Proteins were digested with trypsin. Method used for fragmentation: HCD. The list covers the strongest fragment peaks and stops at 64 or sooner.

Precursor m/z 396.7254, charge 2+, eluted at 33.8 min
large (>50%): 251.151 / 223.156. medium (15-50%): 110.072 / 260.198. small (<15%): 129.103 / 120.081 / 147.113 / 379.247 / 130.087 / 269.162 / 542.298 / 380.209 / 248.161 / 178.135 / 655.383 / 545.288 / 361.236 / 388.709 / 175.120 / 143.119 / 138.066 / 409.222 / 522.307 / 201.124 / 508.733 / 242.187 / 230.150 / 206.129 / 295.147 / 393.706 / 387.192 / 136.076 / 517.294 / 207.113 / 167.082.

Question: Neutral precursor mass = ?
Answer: Subtract 1.00728 from the m/z and multiply the result by 2: 791.436 Da.

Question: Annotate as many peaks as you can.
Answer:
147.113 → y1
248.161 → y2
542.298 → y4
655.383 → y5
251.151 → b2
545.288 → b4
129.103 → y1-18
130.087 → y1-17
230.150 → y2-18
380.209 → b3-18
223.156 → a2
517.294 → a4
295.147 → internal-FF
110.072 → immonium H
120.081 → immonium F

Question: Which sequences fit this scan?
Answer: HIFFTK
Estimated confidence: high
Other contenders: -